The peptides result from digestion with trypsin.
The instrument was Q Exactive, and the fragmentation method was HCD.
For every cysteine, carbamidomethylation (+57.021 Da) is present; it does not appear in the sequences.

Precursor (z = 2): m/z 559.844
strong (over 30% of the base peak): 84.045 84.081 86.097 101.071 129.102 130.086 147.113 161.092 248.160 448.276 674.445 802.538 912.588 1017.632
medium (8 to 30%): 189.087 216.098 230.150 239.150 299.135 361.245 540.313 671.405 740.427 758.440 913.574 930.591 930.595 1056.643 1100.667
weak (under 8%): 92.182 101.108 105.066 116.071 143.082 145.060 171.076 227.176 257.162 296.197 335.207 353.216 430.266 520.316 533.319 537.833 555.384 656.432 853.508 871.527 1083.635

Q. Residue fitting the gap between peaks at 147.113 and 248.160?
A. They sit 101.047 apart, and that matches threonine (T) (residue mass 101.048).

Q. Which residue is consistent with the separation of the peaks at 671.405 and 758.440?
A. Taking the difference yields 87.035, in agreement with serine (S), residue mass 87.032.

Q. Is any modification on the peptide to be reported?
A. The answer is no.

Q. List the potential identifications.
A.
#1 TSQKLLSLTK (confidence 99%)

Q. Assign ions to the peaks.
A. imm Q-NH3 (84.045), imm K-NH3 (84.081), imm L/I (86.097), imm Q (101.071), imm K (101.108), y1-H2O (129.102), y1-NH3 (130.086), y1 (147.113), a2 (161.092), b2-H2O (171.076), b2 (189.087), internal-SQ (216.098), internal-LL (227.176), y2-H2O (230.150), y2 (248.160), internal-QK (257.162), b3-H2O (299.135), y3 (361.245), y4-H2O (430.266), y4 (448.276), b5-H2O (540.313), y6-H2O (656.432), b6 (671.405), y6 (674.445), b7-H2O (740.427), b7 (758.440), y7 (802.538), b8-H2O (853.508), b8 (871.527), y8-H2O (912.588), y8-NH3 (913.574), y8 (930.595), y9 (1017.632)

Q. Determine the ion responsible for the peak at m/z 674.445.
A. m/z 674.445 is due to y6, that is, the last 6 residues (LLSLTK), charge 1+.